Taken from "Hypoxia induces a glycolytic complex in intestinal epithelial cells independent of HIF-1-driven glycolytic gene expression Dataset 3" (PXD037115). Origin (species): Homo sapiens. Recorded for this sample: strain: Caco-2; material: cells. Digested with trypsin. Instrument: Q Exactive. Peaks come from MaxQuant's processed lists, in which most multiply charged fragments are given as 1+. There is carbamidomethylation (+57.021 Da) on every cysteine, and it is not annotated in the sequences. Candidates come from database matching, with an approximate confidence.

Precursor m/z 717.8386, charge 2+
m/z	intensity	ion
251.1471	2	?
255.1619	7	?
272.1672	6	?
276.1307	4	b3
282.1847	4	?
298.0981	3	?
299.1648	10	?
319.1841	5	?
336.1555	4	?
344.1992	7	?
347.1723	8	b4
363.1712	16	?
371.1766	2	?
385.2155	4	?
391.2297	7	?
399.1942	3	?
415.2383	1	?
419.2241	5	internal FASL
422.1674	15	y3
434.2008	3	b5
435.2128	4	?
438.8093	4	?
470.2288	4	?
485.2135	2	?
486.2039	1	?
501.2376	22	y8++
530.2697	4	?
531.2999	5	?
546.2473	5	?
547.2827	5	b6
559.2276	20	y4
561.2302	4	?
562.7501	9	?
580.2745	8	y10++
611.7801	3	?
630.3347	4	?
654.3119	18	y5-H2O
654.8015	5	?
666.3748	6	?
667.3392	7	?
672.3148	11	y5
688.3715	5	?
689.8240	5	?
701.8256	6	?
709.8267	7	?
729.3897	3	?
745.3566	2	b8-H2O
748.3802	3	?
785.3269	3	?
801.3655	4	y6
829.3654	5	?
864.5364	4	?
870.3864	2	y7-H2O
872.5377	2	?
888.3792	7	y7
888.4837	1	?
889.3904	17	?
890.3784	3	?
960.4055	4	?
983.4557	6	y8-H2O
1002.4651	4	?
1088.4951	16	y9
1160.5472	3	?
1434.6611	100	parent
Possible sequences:
1) GAFASLSELHCDK: 99%
Modified residues: only the fixed ones
Theoretical neutral mass: 1433.6609 Da
Error: +1.2 ppm
Bond coverage: 8 of 12
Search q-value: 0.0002
Protein match: Hemoglobin fetal subunit beta (P02081)
Location: 82-94
Order taken from the database: G1-F3, C11-K13